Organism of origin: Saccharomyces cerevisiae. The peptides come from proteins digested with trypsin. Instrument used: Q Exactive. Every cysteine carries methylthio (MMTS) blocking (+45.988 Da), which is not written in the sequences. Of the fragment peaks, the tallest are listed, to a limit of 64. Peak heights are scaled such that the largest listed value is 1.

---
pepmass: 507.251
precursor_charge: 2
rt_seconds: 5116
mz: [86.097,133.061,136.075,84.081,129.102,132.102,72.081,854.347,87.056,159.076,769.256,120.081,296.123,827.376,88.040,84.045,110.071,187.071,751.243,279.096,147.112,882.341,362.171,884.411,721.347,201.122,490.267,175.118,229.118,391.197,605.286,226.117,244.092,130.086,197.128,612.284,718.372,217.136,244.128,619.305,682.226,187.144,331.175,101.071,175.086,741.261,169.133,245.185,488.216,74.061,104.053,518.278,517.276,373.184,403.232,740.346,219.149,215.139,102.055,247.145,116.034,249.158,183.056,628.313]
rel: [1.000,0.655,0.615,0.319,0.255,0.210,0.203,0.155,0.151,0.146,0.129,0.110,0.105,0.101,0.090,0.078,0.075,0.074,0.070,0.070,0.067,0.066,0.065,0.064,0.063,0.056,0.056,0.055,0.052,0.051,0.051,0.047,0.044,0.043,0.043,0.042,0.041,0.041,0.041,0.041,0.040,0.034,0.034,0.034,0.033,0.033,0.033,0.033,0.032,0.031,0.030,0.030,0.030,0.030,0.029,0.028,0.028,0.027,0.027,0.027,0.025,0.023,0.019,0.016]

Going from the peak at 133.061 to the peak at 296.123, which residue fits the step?
A gap of 163.062 fits tyrosine (Y), residue mass 163.063.

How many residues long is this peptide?
Length: 8 residues.

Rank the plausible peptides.
DKFVDLYN
Confidence in the match: almost certain, 99%

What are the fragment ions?
imm. V = 72.081; imm. K-NH3 = 84.081; imm. L/I = 86.097; imm. N = 87.056; a1+ = 88.040; y1-NH3+ = 116.034; imm. F = 120.081; y1+ = 133.061; imm. Y = 136.075; internal DL-CO = 201.122; internal FV-CO = 219.149; b2-H2O+ = 226.117; internal DL = 229.118; b2+ = 244.128; internal FV = 247.145; y2-NH3+ = 279.096; y2+ = 296.123; internal FVD = 362.171; b3-H2O+ = 373.184; b3+ = 391.197; b4+ = 490.267; b5+ = 605.286; b6+ = 718.372

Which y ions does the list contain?
y1 and y2.

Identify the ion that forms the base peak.
m/z 86.097 is labelled imm. L/I, which refers to the immonium ion of leucine or isoleucine.